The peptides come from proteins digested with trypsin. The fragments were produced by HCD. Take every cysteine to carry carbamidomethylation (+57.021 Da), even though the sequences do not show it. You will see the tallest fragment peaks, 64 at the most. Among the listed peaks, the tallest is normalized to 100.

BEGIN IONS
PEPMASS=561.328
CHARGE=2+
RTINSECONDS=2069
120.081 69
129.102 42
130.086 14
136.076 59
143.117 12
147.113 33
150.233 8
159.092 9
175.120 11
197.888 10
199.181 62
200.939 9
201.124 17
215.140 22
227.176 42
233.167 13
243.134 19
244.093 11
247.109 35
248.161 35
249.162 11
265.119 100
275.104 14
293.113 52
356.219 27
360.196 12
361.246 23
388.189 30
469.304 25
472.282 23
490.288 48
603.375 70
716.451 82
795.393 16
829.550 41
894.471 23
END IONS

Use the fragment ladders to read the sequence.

The neutral mass is 1120.641 Da for the 2+ precursor at m/z 561.328.

y-ion ladder, read starting at the C-terminus, from H2O plus a proton (19.018):
y1 147.113: +128.095 = K
y2 248.161: +101.048 = T
y3 361.246: +113.085 = L/I
y4 490.288: +129.042 = E
y5 603.375: +113.087 = L/I
y6 716.451: +113.076 = L/I
y7 829.550: +113.099 = L/I
From: last y ion; to: whole peptide (MH+); difference: 292.10 = a gap that may be E + Y (this step gives no order)

These singly charged ions give only part of the sequence: <gap 292.10>LLLELTK. L is written for L/I.

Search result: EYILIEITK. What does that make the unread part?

292.10: EY, 292.106 by calculation
Its calculated mass is 1120.638 Da, and the precursor gives 1120.641.

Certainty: 99%
Fragment annotation: 147.113 (y1), 248.161 (y2), 361.246 (y3), 490.288 (y4), 603.375 (y5), 716.451 (y6), 829.550 (y7), 293.113 (b2), 129.102 (y1-H2O), 130.086 (y1-NH3), 472.282 (y4-H2O), 275.104 (b2-H2O), 388.189 (b3-H2O), 265.119 (a2), 199.181 (IL-CO internal), 215.140 (IT internal), 227.176 (IL internal), 243.134 (IE internal), 356.219 (LIE internal), 469.304 (ILIE internal), 136.076 (Y immonium)